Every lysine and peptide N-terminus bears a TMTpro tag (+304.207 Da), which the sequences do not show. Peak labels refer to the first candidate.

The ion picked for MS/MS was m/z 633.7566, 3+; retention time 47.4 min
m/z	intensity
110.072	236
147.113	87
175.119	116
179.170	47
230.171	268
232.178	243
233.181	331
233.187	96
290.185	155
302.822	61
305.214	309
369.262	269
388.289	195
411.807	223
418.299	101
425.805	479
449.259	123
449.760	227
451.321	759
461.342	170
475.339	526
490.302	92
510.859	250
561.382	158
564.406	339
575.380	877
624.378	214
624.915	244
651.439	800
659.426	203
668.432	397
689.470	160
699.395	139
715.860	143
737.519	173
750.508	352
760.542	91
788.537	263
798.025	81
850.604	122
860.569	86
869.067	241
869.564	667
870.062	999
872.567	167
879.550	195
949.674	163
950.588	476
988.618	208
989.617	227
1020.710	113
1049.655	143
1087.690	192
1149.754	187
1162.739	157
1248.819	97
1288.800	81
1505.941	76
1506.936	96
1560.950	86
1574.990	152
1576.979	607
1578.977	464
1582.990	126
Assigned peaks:
* 305.214 = whole tag
* 369.262 = b1^2+
* 425.805 = b2^2+
* 451.321 = y1
* 475.339 = b3^2+
* 510.859 = b4^2+
* 564.406 = y2
* 575.380 = b5^2+
* 624.915 = b6^2+
* 651.439 = y3
* 659.426 = b7-18^2+
* 668.432 = b7^2+
* 737.519 = b1
* 750.508 = y4
* 850.604 = b2
* 879.550 = y5
* 949.674 = b3
* 950.588 = y6
* 1020.710 = b4
* 1049.655 = y7
* 1149.754 = b5
* 1162.739 = y8
* 1248.819 = b6
Possible peptides:
1. KLVAEVSLK: 99%
Theoretical neutral mass: 1898.2386 Da
Error: +4.9 ppm
Share of listed intensity explained: 47%
Bond coverage: 8 of 8
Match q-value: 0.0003
Source protein: Protein-glutamine gamma-glutamyltransferase 2 (Tgm2, P21981)
Neutral mass: 1898.248 Da

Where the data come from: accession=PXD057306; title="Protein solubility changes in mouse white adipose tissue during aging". The sample was taken from Mus musculus. Recorded for this sample: run type: fraction series; material: white adipose tissue; fraction: basic pH reverse phase fraction 40. Digestion was done with trypsin. Instrument and fragmentation method: Q Exactive HF, HCD.